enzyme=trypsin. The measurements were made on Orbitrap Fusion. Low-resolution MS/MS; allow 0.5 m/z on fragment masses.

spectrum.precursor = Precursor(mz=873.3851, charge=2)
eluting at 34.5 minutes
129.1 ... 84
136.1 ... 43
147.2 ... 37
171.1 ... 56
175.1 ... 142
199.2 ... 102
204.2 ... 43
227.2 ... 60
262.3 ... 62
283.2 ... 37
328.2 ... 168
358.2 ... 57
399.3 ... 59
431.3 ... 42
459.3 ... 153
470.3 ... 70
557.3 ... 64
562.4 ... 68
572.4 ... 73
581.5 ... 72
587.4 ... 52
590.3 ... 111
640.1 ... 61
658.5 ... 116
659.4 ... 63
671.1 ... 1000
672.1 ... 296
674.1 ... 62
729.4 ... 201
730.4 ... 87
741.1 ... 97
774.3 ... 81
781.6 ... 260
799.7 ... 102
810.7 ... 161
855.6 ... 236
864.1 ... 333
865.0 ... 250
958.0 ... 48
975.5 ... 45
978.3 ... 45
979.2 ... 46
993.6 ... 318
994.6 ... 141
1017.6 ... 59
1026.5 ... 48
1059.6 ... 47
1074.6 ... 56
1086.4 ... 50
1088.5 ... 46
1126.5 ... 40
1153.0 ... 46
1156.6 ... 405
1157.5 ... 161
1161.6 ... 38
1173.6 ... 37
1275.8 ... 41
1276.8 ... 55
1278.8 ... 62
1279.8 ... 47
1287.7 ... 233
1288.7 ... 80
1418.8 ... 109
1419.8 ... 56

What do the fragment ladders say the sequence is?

Taking the precursor at m/z 873.3851 with its charge of 2+, we get a neutral mass of 1744.756 Da.

The y ladder begins at 19.018 (water plus a proton) and is read from the C-terminus:
y1 175.1: +156.1 = R
y2 262.3: +87.2 = S
y3 399.3: +137.0 = H
y4 470.3: +71.0 = A
y5 557.3: +87.0 = S
y6 658.5: +101.2 = T
y7 729.4: +70.9 = A
y9 993.6: +264.2 = a gap that could be T + Y
y10 1156.6: +163.0 = Y
y11 1287.7: +131.1 = M
y12 1418.8: +131.1 = M
Whole peptide (MH+) minus the last y ion: 327.0 = unidentified residues

The b ladder begins at 1.007 (a proton) and is read from the N-terminus:
b2 199.2: +198.2 = a gap that could be P + T, or V + V
b3 328.2: +129.0 = E
b4 459.3: +131.1 = M
b5 590.3: +131.0 = M
b? 1017.6: +427.3 = unidentified residues
b? 1088.5: +70.9 = A

Partial sequence: <gap 198.2>EMMY<gap 264.2>ATSAHSR.

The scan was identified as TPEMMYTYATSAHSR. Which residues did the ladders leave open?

The gap of 198.2 is TP, calculated 198.100.
The gap of 264.2 is TY, calculated 264.111.
Its calculated mass is 1744.755 Da, and the precursor gives 1744.756.

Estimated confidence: very strong, 99%
Assigned peaks:
y(1) 175.1
y(2) 262.3
y(3) 399.3
y(4) 470.3
y(5) 557.3
y(6) 658.5
y(7) 729.4
y(9) 993.6
y(10) 1156.6
y(11) 1287.7
y(12) 1418.8
y(13)^2 774.3
b(2) 199.2
b(3) 328.2
b(4) 459.3
b(5) 590.3
b(8) 1017.6
b(9) 1088.5
y(9)-H2O 975.5
b(5)-H2O 572.4
a(2) 171.1
a(4) 431.3
a(5) 562.4
a(10) 1161.6
precursor-H2O^2 864.1
imm Y 136.1
y(6) iso1 659.4
y(7) iso1 730.4
y(9) iso1 994.6
y(10) iso1 1157.5
y(11) iso1 1288.7
y(12) iso1 1419.8